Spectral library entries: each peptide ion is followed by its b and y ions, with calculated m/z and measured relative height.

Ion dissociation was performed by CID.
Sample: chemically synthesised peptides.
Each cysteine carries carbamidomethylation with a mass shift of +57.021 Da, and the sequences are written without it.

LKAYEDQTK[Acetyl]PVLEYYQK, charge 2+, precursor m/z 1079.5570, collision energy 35
-----
1039.546: I = 100 = y8
1119.568: I = 48 = b9
1209.651: I = 19 = y9
601.298: I = 17 = y4
843.425: I = 17 = y6
1438.758: I = 16 = y11
1310.699: I = 15 = y10
1315.689: I = 15 = b11
1553.785: I = 15 = y12
730.341: I = 13 = y5
1557.816: I = 13 = b13
720.356: I = 12 = b6
1428.773: I = 11 = b12
949.463: I = 9 = b8
1916.928: I = 7 = y15
438.235: I = 6 = y3
848.415: I = 6 = b7
1720.879: I = 6 = b14
1006.504: I = 5 = b16++
1682.827: I = 5 = y13
1845.891: I = 5 = y14
1883.943: I = 5 = b15
942.493: I = 4 = y7
1023.015: I = 4 = y16++
605.329: I = 3 = b5
958.967: I = 2 = y15++
476.287: I = 1 = b4
860.943: I = 1 = b14++
923.449: I = 1 = y14++
1216.621: I = 1 = b10
-----

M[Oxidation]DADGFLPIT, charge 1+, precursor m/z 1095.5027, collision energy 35
-----
766.308: I = 100 = b7
976.444: I = 53 = b9
653.224: I = 7 = b6
443.286: I = 6 = y4
863.360: I = 5 = b8
948.467: I = 4 = y9
449.134: I = 3 = b4
330.202: I = 2 = y3
647.376: I = 2 = y6
762.403: I = 2 = y7
833.440: I = 2 = y8
506.155: I = 1 = b5
-----

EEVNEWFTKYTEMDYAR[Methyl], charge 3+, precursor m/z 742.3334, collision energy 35
-----
719.837: I = 100 = y11++
669.302: I = 61 = y5
538.262: I = 50 = y4
798.345: I = 49 = y6
714.328: I = 48 = b11++
812.877: I = 44 = y12++
983.954: I = 39 = y15++
934.394: I = 38 = b7
899.393: I = 36 = y7
646.303: I = 29 = y10++
531.732: I = 21 = y8++
595.779: I = 21 = y9++
877.398: I = 21 = y13++
423.235: I = 16 = y3
844.369: I = 15 = b13++
1062.456: I = 14 = y8
663.804: I = 11 = b10++
778.849: I = 10 = b12++
901.883: I = 10 = b14++
1018.933: I = 9 = b16++
450.200: I = 8 = y7++
787.326: I = 8 = b6
601.246: I = 7 = b5
1048.475: I = 7 = y16++
582.272: I = 5 = b9++
1035.442: I = 5 = b8
260.172: I = 4 = y2
335.155: I = 4 = y5++
358.161: I = 4 = b3
399.676: I = 4 = y6++
472.204: I = 4 = b4
1163.537: I = 4 = b9
1326.600: I = 2 = b10
269.635: I = 1 = y4++
-----